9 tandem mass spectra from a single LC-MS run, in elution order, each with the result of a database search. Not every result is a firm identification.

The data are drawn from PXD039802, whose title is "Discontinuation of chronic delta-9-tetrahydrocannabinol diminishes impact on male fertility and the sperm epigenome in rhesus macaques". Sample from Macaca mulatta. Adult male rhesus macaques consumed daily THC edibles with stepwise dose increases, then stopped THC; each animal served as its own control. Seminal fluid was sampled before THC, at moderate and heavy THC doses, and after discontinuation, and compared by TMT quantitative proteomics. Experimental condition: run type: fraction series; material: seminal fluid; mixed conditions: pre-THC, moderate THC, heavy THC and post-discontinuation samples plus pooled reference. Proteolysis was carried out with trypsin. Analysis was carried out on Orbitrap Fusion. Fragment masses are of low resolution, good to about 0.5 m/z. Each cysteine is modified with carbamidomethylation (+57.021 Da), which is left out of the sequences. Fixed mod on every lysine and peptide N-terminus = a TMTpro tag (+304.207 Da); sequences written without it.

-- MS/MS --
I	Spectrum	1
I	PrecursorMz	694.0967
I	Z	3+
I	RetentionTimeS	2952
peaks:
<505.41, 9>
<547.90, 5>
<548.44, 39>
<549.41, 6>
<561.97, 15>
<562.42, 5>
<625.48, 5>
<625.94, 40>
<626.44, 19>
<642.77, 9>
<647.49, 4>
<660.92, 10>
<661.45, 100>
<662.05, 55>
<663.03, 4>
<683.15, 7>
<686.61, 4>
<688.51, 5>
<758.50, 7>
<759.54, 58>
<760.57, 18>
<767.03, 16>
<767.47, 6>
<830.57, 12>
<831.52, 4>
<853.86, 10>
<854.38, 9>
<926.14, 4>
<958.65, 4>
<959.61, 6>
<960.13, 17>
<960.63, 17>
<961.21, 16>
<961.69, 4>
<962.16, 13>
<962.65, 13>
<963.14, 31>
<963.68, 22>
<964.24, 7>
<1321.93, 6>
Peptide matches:
  GKSQIQAPNPK	0.99
Error: +2.9 ppm; Observed mass: 2079.268 Da; Order not shown by the fragments: G1-Q4, P8-N9, P10-K11
Marked peaks: b4 2+ (505.41), y2 (548.44), y2 13C (549.41), b5 2+ (561.97), b6 2+ (625.94), b7 2+ (661.45), y4 (759.54), y4 13C (760.57), b9 2+ (767.03), y5 (830.57), y5 13C (831.52), y6 (958.65), b7 (1321.93)

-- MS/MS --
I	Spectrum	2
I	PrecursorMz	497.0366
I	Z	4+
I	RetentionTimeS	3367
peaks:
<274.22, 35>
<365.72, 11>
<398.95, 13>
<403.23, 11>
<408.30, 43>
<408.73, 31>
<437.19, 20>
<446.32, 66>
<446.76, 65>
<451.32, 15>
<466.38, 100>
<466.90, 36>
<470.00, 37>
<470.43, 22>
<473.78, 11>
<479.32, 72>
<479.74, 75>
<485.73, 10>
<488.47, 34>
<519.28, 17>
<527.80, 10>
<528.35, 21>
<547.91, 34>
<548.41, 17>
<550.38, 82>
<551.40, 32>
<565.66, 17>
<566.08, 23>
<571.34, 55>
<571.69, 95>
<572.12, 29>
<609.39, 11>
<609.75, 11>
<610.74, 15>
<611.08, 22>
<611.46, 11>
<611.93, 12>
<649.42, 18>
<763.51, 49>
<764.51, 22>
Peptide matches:
  KGHYQNVFEVR	0.99
Error: +1.7 ppm; Observed mass: 1984.117 Da; Order not shown by the fragments: K1-H3, V10-R11
Marked peaks: y2 (274.22), y3 (403.23), y7 2+ (446.32), b3 2+ (466.38), y8 2+ (527.80), b4 2+ (547.91), y4 (550.38), y4 13C (551.40), b9 3+ (571.69), y5 (649.42), y6 (763.51), y6 13C (764.51)

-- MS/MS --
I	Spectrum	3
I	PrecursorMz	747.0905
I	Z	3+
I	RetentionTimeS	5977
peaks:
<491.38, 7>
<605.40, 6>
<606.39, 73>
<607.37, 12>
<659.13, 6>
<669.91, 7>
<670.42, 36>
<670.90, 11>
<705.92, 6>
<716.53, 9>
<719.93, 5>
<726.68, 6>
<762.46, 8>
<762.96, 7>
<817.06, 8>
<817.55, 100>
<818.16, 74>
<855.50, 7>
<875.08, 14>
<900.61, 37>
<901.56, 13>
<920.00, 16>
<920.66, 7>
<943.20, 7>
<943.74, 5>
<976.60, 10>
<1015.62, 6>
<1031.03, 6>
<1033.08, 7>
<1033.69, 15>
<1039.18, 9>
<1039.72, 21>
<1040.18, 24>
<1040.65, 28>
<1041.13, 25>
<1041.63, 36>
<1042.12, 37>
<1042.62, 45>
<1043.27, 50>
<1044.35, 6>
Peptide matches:
  SVN(deam)GKEDAIWELLR	0.98
Error: -0.4 ppm; Observed mass: 2238.250 Da; Order not shown by the fragments: S1-V2, G4-E6
Marked peaks: b2 (491.38), b3 (606.39), b3 13C (607.37), b7 2+ (670.42), b8 2+ (705.92), y5 (716.53), b9 2+ (762.46), y11 2+ (817.55), b10 2+ (855.50), y12 2+ (875.08), y7 (900.61), y7 13C (901.56), b11 2+ (920.00), b12 2+ (976.60), y8 (1015.62), b13 2+ (1033.08)

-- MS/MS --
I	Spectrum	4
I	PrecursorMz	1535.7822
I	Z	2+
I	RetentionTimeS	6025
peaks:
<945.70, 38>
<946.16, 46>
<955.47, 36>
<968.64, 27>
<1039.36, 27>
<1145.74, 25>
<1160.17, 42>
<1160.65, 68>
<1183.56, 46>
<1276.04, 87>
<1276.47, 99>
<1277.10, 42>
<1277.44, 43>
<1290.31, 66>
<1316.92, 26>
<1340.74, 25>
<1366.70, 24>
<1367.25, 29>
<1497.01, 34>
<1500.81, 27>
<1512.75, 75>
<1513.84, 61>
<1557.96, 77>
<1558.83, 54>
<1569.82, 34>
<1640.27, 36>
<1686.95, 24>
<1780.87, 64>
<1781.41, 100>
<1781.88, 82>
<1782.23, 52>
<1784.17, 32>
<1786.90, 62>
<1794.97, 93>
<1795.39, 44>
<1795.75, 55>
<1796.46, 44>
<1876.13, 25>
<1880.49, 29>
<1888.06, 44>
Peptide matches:
  VTVSCSGGMSLEGPSTFLCGSSLK via the M+1 peak	0.90
Observed mass: 3069.550 Da (M+1 peak); Order not shown by the fragments: V1-M9, S10-L11, P14-S15, T16-L18, C19-K24
Marked peaks: y6 (955.47), b9 (1183.56), y9 (1316.92), b11-NH3 (1366.70), y11 (1500.81), b12 (1512.75), b12 13C (1513.84), y12 (1557.96), y12 13C (1558.83), b13 (1569.82), y13 (1686.95)

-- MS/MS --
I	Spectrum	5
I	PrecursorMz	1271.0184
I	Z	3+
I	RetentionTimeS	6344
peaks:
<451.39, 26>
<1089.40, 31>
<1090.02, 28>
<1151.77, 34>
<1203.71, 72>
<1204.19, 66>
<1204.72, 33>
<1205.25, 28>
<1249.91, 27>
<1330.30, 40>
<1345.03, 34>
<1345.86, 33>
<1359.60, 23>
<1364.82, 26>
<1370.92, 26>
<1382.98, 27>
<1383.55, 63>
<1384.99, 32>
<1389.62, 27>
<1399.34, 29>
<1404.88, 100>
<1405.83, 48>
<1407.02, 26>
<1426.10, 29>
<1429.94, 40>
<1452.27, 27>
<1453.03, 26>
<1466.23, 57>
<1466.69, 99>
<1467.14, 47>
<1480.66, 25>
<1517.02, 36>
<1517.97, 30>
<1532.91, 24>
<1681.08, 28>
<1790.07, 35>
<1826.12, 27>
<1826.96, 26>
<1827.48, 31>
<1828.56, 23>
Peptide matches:
  FSLESLGISSLQTSEHGTVQPGETIQSQIK via the M+1 peak	0.85
Observed mass: 3810.033 Da (M+1 peak); Order not shown by the fragments: F1-I8, S9-H16, G17-T18, P21-E23, T24-I25, Q26-I29
Marked peaks: y1 (451.39), b18 2+ (1090.02), b8 (1151.77), b20 2+ (1203.71), y22 2+ (1330.30), b23 2+ (1345.03), y10 (1404.88), y10 13C (1405.83), b25 2+ (1452.27), y11 (1532.91), y14 (1790.07)

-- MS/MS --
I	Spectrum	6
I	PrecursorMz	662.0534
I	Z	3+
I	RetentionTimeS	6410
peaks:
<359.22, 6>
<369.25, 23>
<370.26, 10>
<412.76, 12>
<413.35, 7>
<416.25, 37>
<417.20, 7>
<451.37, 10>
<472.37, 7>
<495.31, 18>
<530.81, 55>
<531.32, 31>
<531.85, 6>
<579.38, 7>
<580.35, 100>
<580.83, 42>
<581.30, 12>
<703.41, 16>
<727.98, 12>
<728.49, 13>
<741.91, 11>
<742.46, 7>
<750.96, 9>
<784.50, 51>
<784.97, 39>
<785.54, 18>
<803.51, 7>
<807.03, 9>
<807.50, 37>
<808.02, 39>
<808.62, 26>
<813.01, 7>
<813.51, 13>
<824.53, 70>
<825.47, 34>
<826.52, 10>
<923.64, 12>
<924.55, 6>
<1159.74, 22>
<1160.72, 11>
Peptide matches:
  NALEAWAVPVVLGPSR via the M+1 peak	0.90
Observed mass: 1983.138 Da (M+1 peak); Order not shown by the fragments: N1-A5, P9-V11, P14-R16
Marked peaks: y3 (359.22), y8 2+ (412.76), y4 (416.25), y4 13C (417.20), b2-H2O (472.37), b6 2+ (495.31), b8 2+ (580.35), b11 2+ (727.98), b12 2+ (784.50), b5 (803.51), b13 2+ (813.01), y8 (824.53), y8 13C (825.47), y9 (923.64), y9 13C (924.55), b8 (1159.74), b8 13C (1160.72)

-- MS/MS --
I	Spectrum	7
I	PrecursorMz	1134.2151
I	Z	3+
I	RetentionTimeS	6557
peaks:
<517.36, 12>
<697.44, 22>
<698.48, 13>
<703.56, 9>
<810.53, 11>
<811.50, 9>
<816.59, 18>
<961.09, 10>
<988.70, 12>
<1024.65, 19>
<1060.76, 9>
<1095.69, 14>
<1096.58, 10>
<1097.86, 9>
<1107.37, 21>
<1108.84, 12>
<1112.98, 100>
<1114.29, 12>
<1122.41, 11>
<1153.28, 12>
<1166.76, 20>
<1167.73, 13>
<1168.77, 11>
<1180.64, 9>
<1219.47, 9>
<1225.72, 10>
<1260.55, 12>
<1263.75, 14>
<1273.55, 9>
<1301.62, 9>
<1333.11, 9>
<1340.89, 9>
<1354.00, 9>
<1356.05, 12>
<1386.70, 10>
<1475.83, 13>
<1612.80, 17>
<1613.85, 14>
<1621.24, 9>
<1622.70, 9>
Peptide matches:
  VLWLGDCDM(ox)SDSSCSSLAATLLANHSLR via the M+1 peak	0.85
  VLWLGDCDM(ox)SDSSCSSLAATLLAN(deam)HSLR	0.05
Deamidation and a 13C precursor both add about 1 Da.
Observed mass: 3399.623 Da (M+1 peak); Order not shown by the fragments: V1-L2, G5-D6, C7-D8, M9-D11, S12-L17, T20-L21, A23-R28
Marked peaks (first sequence): b2 (517.36), y6 (697.44), y6 13C (698.48), b3 (703.56), y7 (810.53), b4 (816.59), b6 (988.70), y9 (1024.65), y10 (1095.69), y10 13C (1096.58), b18 2+ (1153.28), y11 (1166.76), y11 13C (1167.73), b8 (1263.75), b11 (1612.80)

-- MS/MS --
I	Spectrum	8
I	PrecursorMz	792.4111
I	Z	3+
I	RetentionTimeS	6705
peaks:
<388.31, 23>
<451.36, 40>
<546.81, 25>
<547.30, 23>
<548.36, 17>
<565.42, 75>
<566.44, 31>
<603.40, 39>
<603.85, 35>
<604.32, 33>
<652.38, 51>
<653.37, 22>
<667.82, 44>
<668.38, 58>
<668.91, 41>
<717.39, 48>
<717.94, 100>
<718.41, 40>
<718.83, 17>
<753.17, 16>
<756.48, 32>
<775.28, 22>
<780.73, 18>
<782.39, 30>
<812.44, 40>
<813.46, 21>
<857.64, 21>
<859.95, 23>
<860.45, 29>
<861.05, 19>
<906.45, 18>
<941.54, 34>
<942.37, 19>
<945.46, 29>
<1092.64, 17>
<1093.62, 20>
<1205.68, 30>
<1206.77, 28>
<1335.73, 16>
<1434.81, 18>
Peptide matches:
  GICYFFIEVECSNK via the M+1 peak	0.99
Observed mass: 2374.211 Da (M+1 peak); Order not shown by the fragments: G1-F5
Marked peaks: y1 (451.36), b6 2+ (546.81), y2 (565.42), y2 13C (566.44), b7 2+ (603.40), y3 (652.38), y3 13C (653.37), b8 2+ (667.82), b9 2+ (717.39), b10 2+ (782.39), y4 (812.44), y4 13C (813.46), y5 (941.54), y5 13C (942.37), b5 (945.46), b6 (1092.64), b7 (1205.68), b7 13C (1206.77)

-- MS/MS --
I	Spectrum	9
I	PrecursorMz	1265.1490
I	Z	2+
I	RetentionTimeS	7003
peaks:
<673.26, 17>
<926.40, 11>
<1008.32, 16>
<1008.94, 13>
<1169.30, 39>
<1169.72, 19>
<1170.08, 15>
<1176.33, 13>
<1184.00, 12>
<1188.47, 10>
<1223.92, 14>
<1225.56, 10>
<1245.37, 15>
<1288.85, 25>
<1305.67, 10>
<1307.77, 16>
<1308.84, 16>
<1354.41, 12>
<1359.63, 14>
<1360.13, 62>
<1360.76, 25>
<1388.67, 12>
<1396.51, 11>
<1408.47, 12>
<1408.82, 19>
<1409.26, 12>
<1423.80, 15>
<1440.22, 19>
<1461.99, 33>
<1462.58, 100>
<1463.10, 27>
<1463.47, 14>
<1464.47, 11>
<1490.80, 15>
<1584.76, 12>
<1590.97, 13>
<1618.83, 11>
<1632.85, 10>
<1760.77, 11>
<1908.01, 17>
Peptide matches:
  AVFFAGN(deam)EYWIYSASTLER	0.75
  AVFFAGNEYWIYSASTLER via the M+1 peak	0.05
Deamidation and a 13C precursor both add about 1 Da.
Observed mass: 2528.283 Da
Marked peaks (first sequence): y8 (926.40), y10 (1225.56), y11 (1388.67), b10 (1490.80), y13 (1632.85), y15 (1760.77), y16 or b14-NH3 (1908.01)